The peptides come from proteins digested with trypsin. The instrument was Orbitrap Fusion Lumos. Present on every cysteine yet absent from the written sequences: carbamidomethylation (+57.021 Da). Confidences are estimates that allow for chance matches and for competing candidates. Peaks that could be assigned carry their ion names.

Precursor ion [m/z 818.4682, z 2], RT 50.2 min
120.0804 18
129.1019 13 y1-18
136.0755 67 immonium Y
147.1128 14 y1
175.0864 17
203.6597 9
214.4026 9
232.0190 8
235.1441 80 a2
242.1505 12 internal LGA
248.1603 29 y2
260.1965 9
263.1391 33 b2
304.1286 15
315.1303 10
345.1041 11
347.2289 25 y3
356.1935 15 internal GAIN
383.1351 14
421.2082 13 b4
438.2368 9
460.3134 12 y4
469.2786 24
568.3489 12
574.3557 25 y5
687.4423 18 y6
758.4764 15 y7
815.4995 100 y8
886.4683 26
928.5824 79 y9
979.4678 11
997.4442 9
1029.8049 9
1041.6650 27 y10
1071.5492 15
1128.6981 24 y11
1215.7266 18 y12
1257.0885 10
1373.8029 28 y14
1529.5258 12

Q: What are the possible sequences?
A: {"VYGTSSLLGAINIVTK": "almost certain, 99%"}

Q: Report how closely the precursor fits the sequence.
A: The mass error is -1.5 ppm, as the calculated m/z is 818.4694.

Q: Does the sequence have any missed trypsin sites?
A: No site was missed.

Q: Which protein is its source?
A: TonB-dependent receptor (CTM46_04845, A0A2D3LKE4), residues 182 to 197 (not unique: other genes encoding it, 13).